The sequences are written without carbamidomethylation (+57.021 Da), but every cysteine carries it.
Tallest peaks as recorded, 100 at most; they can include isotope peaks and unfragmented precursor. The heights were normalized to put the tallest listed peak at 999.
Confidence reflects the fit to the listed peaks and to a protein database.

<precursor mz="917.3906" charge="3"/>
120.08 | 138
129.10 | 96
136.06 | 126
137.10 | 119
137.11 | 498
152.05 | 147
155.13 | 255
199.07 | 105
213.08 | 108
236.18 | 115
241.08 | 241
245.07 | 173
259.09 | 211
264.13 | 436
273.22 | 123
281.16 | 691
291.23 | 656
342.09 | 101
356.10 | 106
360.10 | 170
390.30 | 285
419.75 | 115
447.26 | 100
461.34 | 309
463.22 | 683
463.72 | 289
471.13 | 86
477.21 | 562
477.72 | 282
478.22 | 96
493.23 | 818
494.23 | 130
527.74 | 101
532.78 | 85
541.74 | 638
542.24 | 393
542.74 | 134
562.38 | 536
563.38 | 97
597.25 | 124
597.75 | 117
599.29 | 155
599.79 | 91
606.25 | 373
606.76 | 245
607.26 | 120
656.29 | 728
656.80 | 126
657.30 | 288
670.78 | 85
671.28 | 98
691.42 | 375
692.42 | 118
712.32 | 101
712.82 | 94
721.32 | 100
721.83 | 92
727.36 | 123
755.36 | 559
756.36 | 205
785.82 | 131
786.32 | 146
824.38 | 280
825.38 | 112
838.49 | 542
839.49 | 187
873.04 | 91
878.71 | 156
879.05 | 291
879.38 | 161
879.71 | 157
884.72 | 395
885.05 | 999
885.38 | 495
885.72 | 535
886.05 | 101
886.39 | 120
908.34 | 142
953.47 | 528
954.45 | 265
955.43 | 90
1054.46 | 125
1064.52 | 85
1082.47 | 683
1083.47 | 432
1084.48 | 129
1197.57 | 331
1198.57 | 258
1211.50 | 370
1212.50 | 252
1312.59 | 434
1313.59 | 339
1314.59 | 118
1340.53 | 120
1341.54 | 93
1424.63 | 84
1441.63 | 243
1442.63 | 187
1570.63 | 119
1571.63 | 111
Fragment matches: 155.13 y1 +K[Label:13C(6)15N(2)] | 291.23 y2 +K[Label:13C(6)15N(2)] | 390.30 y3 +V | 461.34 y4 +A | 562.38 y5 +T | 691.42 y6 +E | 838.49 y7 +F | 419.75 y7++ | 1197.57 y10 +DED | 599.29 y10++ | 1312.59 y11 +D | 1441.63 y12 +E | 721.32 y12++ | 281.16 b2 +NR[Label:13C(6)15N(4)] | 493.23 b4 +PD | 656.29 b5 +Y | 755.36 b6 +V | 137.11 y1-H2O | 273.22 y2-H2O | 532.78 y9-H2O++ | 1424.63 y12-NH3 | 712.32 y12-H2O++ | 264.13 b2-NH3 | 824.38 b7-H3PO4 | 477.21 b8-H3PO4++ | 1082.47 b9-H3PO4 | 541.74 b9-H3PO4++ | 1211.50 b10-H3PO4 | 606.25 b10-H3PO4++ | 1340.53 b11-H3PO4 | 670.78 b11-H3PO4++ | 727.36 a6 | 884.72 parent-H3PO4+++ | 213.08 int(PD) | 236.18 int(VK[Label:13C(6)15N(2)]) | 241.08 int(EE-H2O) | 245.07 int(ED) | 259.09 int(EE) | 342.09 int(EDD-H2O) | 360.10 int(EDD) | 120.08 Imm-F | 477.72 b8-H3PO4++ M+1 | 478.22 b8-H3PO4++ M+2 | 494.23 b4 M+1 | 542.24 b9-H3PO4++ M+1 | 542.74 b9-H3PO4++ M+2 | 563.38 y5 M+1 | 599.79 y10++ M+1 | 606.76 b10-H3PO4++ M+1 | 607.26 b10-H3PO4++ M+2 | 657.30 b5 M+1 | 671.28 b11-H3PO4++ M+1 | 692.42 y6 M+1 | 712.82 y12-H2O++ M+1 | 721.83 y12++ M+1 | 756.36 b6 M+1 | 825.38 b7-H3PO4 M+1 | 839.49 y7 M+1 | 885.05 parent-H3PO4+++ M+1 | 885.38 parent-H3PO4+++ M+2 | 885.72 parent-H3PO4+++ M+3 | 1083.47 b9-H3PO4 M+1 | 1084.48 b9-H3PO4 M+2 | 1198.57 y10 M+1 | 1212.50 b10-H3PO4 M+1 | 1313.59 y11 M+1 | 1314.59 y11 M+2 | 1341.54 b11-H3PO4 M+1 | 1442.63 y12 M+1
Rank 1: NR[Label:13C(6)15N(4)]PDYVS[Phospho]EEEEDDEDFETAVK[Label:13C(6)15N(2)]K[Label:13C(6)15N(2)] (firm, 99%)
Modifications: a heavy SILAC label on R2, phosphorylation on S7, a heavy SILAC label on K21 and a heavy SILAC label on K22; Error: +0.3 ppm; Matched intensity: 80%; Organism: Homo sapiens

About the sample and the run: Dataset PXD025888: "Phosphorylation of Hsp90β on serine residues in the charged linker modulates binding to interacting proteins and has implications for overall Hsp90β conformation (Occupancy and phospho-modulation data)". The sample analysed here came from Homo sapiens. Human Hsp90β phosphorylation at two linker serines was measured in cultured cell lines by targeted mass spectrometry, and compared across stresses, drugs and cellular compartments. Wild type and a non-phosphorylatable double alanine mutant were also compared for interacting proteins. For these measurements the instrument was Orbitrap Fusion.